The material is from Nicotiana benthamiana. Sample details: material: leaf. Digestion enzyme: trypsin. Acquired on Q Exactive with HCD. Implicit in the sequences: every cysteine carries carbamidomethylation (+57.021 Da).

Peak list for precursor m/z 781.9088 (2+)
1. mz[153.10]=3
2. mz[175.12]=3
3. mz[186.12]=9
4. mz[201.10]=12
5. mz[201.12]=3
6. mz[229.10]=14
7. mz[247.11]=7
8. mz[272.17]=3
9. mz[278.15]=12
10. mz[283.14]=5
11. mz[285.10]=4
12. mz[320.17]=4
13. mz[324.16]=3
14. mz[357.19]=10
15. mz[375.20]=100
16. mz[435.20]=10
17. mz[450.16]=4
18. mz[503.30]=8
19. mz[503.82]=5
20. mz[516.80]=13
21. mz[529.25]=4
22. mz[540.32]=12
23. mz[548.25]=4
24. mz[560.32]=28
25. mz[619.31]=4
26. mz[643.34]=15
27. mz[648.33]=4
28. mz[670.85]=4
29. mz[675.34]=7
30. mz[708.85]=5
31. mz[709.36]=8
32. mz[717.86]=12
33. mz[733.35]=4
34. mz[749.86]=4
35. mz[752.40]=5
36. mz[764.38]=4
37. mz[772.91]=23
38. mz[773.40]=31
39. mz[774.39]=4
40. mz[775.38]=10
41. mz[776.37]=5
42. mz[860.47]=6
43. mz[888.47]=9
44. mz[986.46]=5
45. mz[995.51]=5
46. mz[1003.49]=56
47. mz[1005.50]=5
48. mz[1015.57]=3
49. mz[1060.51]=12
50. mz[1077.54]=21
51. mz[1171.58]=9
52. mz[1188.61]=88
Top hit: RYNNVQLDGKPMK - 99%
PTMs: none
Molecular formula: C67H111N21O20S
Error: -0.3 ppm
Intensity explained: 73%
Observed mass: 1561.803 Da
Stretches of unproven order: R1-Y2, V5-Q6
Assigned peaks: 186.12: internal-GK, 201.10: internal-PM-CO, 229.10: internal-PM, 278.15: y2+, 320.17: b2+, 357.19: y3-H2O+, 375.20: y3+, 503.30: y4+, 548.25: b4+, 560.32: y5+, 643.34: b11++, 675.34: y6+, 708.85: b12++, 772.91: precursor-H2O++, 773.40: precursor-NH3++, 775.38: b6+, 860.47: a7+, 888.47: b7+, 986.46: b8-NH3+, 1003.49: b8+, 1060.51: b9+, 1171.58: b10-NH3+, 1188.61: b10+